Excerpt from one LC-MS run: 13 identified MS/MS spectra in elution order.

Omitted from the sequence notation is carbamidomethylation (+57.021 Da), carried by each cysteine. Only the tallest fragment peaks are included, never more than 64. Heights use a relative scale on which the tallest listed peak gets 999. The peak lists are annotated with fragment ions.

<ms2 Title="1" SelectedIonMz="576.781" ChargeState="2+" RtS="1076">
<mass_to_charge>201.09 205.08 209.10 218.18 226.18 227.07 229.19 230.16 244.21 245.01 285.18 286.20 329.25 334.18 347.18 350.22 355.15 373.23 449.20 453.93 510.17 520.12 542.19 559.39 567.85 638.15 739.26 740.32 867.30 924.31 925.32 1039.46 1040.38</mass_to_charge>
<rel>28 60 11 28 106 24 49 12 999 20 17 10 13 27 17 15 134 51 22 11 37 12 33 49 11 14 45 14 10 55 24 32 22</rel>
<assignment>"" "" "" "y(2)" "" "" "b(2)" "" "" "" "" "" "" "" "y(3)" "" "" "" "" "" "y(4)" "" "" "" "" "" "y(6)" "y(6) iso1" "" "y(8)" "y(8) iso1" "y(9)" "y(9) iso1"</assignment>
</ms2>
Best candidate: LDGQTQYEAK
Probability correct: 90%

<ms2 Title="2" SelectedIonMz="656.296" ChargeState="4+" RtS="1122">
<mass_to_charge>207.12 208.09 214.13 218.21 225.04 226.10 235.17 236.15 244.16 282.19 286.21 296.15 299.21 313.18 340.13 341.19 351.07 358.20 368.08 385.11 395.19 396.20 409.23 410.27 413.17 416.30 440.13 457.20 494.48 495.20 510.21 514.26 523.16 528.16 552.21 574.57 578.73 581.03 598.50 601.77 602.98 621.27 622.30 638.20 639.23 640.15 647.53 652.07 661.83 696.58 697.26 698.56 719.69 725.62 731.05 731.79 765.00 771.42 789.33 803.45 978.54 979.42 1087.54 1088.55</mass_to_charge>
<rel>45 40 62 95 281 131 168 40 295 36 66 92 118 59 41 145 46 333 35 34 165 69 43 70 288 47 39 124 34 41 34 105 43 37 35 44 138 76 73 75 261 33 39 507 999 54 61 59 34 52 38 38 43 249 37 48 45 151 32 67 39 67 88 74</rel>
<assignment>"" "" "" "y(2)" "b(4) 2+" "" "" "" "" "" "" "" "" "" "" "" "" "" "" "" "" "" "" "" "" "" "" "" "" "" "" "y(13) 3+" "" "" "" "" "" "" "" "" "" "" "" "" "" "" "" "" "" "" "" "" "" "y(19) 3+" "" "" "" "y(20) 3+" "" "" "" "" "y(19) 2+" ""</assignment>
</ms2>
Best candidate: LTPHSSDDDDSSYRGREEVEEAK
Probability correct: 90%

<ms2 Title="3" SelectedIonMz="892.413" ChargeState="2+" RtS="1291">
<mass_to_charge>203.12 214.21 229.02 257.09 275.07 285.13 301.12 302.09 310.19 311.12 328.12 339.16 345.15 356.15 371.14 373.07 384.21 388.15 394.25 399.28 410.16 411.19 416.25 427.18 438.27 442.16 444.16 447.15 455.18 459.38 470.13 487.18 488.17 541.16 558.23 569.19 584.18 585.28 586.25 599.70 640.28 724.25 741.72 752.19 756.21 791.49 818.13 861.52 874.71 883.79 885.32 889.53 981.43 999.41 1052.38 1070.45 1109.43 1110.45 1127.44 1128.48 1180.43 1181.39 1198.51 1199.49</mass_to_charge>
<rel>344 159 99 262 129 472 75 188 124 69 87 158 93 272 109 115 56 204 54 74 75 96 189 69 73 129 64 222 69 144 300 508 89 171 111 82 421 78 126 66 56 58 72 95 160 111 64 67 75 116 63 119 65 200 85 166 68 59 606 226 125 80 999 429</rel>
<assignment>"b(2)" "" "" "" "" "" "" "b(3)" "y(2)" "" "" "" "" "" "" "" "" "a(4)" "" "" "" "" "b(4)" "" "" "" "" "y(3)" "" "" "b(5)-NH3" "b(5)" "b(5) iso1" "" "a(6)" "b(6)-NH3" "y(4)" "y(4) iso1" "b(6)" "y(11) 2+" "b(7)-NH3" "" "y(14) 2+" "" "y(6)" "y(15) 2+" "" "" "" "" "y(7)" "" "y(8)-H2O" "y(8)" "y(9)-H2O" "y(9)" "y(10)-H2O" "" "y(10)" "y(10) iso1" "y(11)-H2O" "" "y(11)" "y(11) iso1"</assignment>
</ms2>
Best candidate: AMVNAVAGANEGDHHYK
Probability correct: 99%

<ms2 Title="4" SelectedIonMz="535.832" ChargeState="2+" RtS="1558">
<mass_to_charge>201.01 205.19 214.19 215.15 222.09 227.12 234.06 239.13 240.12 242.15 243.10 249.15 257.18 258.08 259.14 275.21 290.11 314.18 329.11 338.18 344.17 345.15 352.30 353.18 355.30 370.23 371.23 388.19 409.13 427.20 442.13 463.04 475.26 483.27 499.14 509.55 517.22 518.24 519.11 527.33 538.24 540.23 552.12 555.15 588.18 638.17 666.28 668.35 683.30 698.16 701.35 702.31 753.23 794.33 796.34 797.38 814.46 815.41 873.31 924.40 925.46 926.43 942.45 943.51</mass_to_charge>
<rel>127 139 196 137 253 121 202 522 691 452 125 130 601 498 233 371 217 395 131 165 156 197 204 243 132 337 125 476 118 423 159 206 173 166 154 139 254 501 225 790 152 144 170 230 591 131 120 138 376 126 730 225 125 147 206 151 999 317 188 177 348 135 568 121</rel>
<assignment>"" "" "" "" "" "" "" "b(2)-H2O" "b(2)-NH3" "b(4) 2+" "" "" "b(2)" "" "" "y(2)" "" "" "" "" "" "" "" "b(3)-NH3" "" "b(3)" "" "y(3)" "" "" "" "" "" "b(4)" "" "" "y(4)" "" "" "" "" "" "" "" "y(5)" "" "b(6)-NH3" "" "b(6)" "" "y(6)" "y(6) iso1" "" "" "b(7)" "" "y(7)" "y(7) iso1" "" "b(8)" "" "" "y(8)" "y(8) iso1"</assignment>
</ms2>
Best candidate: KQIIAELQK
Probability correct: 99%

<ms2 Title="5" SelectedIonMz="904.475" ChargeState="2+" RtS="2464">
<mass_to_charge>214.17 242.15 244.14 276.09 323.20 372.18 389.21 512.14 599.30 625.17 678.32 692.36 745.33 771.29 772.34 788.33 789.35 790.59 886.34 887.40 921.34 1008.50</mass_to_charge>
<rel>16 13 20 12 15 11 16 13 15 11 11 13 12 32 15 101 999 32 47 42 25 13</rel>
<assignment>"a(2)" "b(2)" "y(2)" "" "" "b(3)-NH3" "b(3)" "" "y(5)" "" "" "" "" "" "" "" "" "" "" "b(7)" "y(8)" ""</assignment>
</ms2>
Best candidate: QLFQPWSPPKPEEPK
Probability correct: 90%

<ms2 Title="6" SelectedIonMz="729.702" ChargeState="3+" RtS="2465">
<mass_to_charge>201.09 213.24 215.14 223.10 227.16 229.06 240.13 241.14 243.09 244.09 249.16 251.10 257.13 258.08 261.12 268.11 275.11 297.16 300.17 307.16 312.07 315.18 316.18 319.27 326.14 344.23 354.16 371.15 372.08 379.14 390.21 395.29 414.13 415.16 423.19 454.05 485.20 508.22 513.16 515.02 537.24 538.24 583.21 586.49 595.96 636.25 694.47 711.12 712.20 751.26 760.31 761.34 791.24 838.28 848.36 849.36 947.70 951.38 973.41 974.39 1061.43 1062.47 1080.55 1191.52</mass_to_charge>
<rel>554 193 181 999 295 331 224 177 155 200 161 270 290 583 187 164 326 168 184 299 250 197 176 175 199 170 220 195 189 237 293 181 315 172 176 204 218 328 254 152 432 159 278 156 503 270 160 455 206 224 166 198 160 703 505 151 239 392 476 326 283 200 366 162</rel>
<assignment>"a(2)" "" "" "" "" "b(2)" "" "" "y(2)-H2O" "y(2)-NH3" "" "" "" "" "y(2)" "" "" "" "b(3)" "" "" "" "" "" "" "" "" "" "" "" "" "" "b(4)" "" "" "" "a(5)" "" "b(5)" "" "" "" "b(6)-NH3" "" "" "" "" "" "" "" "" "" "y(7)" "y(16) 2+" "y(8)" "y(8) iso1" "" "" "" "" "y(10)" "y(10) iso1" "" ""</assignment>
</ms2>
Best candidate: DIANVSGEQIVNVGSTNIDNK
Probability correct: 90%

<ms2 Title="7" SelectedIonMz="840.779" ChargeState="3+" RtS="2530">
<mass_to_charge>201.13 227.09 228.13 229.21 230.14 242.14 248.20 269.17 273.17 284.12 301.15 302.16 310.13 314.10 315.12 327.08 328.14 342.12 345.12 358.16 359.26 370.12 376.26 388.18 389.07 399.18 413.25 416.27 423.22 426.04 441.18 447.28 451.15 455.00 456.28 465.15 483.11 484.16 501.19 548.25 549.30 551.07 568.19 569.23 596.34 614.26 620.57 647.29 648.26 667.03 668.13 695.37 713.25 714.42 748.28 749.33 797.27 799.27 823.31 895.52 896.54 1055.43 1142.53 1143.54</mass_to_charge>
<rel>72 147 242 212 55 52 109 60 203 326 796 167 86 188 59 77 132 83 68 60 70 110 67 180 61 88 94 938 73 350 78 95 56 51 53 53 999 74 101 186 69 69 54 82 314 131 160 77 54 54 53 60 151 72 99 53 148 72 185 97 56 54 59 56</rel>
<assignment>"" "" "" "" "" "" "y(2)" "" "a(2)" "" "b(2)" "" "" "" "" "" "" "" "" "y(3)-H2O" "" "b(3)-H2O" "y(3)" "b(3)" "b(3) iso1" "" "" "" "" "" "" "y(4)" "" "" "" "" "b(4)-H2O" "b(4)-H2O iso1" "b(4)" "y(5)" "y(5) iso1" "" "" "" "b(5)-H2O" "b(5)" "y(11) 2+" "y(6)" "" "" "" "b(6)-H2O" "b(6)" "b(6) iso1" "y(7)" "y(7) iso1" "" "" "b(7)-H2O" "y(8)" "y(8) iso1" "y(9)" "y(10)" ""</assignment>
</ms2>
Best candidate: YHSLIVKPETLPSCFTVTAQTK
Probability correct: 99%

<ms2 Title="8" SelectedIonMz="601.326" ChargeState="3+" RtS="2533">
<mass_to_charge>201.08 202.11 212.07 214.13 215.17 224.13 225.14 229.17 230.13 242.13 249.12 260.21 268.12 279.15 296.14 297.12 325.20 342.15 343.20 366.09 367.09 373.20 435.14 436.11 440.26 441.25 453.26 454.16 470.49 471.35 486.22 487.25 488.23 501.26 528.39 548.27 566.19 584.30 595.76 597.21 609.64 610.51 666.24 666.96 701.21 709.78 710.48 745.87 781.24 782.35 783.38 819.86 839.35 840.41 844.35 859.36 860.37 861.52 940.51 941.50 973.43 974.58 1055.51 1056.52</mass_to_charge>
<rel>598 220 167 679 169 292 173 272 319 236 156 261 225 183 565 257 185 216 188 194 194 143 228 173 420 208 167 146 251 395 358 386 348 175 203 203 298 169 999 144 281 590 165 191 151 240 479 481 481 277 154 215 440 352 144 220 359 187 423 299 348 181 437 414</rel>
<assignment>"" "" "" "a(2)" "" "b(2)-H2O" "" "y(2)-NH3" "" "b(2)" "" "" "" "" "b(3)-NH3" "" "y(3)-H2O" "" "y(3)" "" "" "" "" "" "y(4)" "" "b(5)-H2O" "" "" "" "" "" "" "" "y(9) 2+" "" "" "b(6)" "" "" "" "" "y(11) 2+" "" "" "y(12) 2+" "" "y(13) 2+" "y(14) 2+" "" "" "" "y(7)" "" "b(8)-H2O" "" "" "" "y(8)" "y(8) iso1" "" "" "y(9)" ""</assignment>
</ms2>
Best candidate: QLAASLYDTGWRPPVK
Probability correct: 99%

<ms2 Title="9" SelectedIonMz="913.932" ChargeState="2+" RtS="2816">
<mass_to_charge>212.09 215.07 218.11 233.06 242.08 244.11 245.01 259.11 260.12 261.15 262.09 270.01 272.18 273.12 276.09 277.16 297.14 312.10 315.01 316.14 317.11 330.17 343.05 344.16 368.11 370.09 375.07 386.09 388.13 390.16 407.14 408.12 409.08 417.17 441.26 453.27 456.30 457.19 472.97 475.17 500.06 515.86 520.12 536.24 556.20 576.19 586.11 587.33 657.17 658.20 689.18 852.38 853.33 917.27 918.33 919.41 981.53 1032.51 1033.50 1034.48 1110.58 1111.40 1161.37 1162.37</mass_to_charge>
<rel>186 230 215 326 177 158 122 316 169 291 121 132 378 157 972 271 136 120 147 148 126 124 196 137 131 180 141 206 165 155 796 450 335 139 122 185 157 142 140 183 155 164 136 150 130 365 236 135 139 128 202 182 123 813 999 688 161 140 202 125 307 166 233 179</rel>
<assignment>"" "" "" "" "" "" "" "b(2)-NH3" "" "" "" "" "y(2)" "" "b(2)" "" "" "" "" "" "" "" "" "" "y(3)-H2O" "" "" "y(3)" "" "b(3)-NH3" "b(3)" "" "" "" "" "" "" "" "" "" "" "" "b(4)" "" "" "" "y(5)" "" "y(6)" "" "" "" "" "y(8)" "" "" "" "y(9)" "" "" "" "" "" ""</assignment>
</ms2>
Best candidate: M[Oxidation]QMIFQDPYASLNPR
Probability correct: 90%
Competing matches: MQM[Oxidation]IFQDPYASLNPR, 5%
The fragments leave the site open.

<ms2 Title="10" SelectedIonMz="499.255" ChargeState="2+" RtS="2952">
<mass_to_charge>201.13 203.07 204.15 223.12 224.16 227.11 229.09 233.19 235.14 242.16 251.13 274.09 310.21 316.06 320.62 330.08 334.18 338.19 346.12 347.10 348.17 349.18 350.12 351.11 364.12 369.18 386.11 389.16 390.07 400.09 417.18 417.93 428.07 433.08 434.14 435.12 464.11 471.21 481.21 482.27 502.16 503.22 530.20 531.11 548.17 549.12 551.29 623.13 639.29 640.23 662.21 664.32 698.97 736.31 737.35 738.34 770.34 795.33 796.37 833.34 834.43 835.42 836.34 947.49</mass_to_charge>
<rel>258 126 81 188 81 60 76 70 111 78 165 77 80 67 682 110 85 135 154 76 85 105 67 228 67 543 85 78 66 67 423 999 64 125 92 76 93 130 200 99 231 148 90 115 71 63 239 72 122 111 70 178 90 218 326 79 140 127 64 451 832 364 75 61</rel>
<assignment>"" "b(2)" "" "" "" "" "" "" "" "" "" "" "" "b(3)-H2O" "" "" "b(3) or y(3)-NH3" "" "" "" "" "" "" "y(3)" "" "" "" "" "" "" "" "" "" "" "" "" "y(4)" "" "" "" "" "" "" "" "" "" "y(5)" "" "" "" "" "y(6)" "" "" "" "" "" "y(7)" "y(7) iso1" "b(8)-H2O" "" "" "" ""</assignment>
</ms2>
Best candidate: SDMLSIFGK
Probability correct: 90%

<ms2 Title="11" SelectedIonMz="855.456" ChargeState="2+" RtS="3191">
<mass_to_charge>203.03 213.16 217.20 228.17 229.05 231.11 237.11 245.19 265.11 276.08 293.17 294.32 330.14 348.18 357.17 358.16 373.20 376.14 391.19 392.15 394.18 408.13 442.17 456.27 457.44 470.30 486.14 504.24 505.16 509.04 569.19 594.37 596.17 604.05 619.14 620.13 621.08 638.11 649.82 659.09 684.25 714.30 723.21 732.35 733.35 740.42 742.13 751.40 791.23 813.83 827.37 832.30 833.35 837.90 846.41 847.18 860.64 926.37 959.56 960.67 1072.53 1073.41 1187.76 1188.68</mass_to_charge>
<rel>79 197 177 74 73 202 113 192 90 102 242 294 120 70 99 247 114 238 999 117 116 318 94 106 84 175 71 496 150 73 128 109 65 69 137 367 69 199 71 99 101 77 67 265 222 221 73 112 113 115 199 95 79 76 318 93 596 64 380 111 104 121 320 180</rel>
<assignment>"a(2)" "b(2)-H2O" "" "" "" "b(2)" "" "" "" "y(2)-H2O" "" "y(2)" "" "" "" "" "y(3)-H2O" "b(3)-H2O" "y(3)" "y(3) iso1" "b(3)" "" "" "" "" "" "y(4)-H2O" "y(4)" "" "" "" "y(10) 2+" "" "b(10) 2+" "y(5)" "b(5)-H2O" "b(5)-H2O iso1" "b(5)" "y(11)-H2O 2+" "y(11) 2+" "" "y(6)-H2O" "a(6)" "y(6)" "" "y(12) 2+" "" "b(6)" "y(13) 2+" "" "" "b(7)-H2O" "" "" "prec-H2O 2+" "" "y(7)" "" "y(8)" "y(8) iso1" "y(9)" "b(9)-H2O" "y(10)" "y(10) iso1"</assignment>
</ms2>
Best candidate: ETYEDIVKLDLPFK
Probability correct: 99%

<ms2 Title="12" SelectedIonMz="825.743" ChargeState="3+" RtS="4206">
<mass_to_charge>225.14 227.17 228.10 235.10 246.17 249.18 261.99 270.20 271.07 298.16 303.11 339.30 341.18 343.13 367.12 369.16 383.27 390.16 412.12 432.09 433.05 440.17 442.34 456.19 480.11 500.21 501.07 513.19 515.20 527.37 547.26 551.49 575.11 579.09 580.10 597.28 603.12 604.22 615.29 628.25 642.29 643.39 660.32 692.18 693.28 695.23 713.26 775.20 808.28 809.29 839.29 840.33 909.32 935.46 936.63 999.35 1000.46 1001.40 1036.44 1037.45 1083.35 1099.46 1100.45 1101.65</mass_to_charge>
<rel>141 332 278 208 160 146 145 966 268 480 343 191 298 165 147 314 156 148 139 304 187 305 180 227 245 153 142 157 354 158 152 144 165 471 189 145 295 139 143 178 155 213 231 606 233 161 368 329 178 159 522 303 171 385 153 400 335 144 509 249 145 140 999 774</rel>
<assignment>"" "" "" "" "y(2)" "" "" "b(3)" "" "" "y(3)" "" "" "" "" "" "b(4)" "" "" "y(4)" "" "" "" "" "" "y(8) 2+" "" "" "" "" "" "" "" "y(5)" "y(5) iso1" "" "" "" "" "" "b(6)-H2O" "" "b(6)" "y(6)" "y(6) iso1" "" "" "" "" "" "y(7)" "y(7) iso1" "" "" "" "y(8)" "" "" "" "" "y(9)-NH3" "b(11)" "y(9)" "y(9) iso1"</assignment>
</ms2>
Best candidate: GVLLNYPEAAAYITCFIM[Oxidation]EGAR
Probability correct: 99%

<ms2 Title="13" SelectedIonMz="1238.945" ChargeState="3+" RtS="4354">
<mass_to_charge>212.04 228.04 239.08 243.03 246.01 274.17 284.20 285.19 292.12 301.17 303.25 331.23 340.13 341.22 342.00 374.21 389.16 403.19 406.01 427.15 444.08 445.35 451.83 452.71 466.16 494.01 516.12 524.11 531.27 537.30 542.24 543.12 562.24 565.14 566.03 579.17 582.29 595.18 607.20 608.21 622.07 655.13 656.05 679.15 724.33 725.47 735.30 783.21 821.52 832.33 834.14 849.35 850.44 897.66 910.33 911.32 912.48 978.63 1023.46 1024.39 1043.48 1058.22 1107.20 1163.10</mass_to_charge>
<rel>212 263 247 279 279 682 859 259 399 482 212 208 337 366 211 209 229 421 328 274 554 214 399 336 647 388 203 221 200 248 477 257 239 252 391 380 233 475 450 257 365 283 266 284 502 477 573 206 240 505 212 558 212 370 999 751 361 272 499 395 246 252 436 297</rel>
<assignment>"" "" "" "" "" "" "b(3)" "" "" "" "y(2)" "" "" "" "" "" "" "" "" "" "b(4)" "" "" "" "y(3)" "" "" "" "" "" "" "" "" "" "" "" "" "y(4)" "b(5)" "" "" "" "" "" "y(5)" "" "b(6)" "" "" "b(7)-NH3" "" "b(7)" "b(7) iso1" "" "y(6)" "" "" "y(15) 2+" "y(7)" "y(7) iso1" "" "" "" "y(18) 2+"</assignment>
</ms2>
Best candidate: GILCYQNPEISDIQQYVQDNLSLLWEEYKR
Probability correct: 99%

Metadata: The material is from Bacillus subtilis subsp. subtilis NCIB 3610 = ATCC 6051 = DSM 10. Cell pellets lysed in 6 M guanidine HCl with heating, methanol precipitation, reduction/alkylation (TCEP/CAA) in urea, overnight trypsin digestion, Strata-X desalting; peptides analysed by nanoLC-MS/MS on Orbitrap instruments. Peptides were generated by digestion with trypsin. Tandem mass spectra were obtained by HCD. Fragment tolerance: 0.5 m/z.